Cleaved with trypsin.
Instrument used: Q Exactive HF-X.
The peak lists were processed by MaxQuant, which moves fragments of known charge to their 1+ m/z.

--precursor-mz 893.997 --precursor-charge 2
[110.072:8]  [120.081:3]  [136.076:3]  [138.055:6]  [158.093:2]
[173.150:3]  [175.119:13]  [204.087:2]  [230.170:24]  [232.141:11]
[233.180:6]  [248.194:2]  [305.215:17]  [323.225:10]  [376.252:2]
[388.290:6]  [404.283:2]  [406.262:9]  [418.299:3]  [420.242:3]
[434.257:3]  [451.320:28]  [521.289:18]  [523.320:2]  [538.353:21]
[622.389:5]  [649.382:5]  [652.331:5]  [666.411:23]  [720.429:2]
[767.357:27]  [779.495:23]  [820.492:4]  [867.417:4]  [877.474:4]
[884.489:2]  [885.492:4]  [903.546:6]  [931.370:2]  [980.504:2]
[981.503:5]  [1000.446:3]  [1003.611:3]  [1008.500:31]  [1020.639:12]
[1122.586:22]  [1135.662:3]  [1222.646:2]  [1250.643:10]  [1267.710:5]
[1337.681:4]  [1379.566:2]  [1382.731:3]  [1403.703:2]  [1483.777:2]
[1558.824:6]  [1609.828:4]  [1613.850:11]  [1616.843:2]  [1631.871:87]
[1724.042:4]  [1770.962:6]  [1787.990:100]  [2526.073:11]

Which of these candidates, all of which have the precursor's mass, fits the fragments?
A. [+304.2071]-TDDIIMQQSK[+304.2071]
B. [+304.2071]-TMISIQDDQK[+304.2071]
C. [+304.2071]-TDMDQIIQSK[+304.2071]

Pick C, [+304.2071]-TDMDQIIQSK[+304.2071]. b and y ion matches: 5 for A, 2 for B and 11 for C.

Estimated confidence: confident
Fragment matches: 451.320: y1 +K[+304.2071] | 538.353: y2 +S | 666.411: y3 +Q | 779.495: y4 +I | 1020.639: y6 +QI | 1135.662: y7 +D | 406.262: b1 +[+304.2071]-T | 521.289: b2 +D | 652.331: b3 +M | 767.357: b4 +D | 1008.500: b6 +QI | 649.382: y3-NH3 | 1003.611: y6-NH3 | 980.504: a6 | 885.492: p-NH3++ | 305.215: intact tag